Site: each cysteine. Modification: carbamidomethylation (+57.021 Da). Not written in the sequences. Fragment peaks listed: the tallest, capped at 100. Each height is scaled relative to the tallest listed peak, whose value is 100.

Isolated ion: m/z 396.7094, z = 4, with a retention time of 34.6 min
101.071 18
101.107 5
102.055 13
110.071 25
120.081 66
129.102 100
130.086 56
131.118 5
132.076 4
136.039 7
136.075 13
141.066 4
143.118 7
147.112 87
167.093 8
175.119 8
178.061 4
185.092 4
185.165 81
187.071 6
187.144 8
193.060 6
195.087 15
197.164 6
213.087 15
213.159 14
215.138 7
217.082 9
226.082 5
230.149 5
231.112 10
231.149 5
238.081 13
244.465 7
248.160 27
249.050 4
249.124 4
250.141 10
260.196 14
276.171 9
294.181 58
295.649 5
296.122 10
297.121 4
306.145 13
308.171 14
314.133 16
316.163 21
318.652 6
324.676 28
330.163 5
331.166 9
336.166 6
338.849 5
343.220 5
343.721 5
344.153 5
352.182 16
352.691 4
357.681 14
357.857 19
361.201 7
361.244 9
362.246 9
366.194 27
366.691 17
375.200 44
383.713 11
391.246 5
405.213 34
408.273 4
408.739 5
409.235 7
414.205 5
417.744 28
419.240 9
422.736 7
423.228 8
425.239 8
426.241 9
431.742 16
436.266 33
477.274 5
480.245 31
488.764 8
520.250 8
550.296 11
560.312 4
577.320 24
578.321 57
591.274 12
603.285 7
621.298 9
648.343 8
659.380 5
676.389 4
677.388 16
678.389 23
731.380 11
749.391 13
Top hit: KLGHPDTLNQGEFK, 0.99
Modifications: none
Theoretical neutral mass: 1582.8104 Da
Mass error: -1.2 ppm
Cleavages seen: 8 of 13
Protein: Protein S100-A9 (S100A9, P06702)
Position in protein: 25-38
Specificity: one end was not made by the enzyme
Order not fixed by the main ion series: K1-H4, P5-D6, G11-E12
Labelled peaks: 101.07: imm Q, 101.11: a1, 102.06: imm E, 110.07: imm H, 120.08: imm F, 129.10: y1-H2O, 130.09: y1-NH3, 147.11: y1, 167.09: int(GH-CO), 185.09: int(PD-CO), 187.07: int(GE), 187.14: int(TL-CO), 195.09: int(GH), 213.09: int(PD), 215.14: int(TL), 217.08: int(DT), 276.17: y2-H2O, 294.18: y2, 295.65: y5-H2O++, 296.12: int(PDT-H2O), 308.17: int(LGH), 314.13: int(PDT), 316.16: b6-NH3++, 324.68: b6++, 330.16: int(DTL), 366.19: b7-H2O++, 366.69: b7-NH3++, 375.20: b7++, 405.21: y3-H2O, 408.27: a4, 419.24: b4-NH3, 422.74: b8-H2O++, 431.74: b8++, 436.27: b4, 480.25: y4, 488.76: b9++, 591.27: y5-NH3, 648.34: b6, 731.38: b7-H2O, 749.39: b7

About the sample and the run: The study's record names Mycobacterium tuberculosis and Homo sapiens. The proteins underwent trypsin digestion. The mass spectrometer used was Q Exactive, with HCD as the fragmentation method.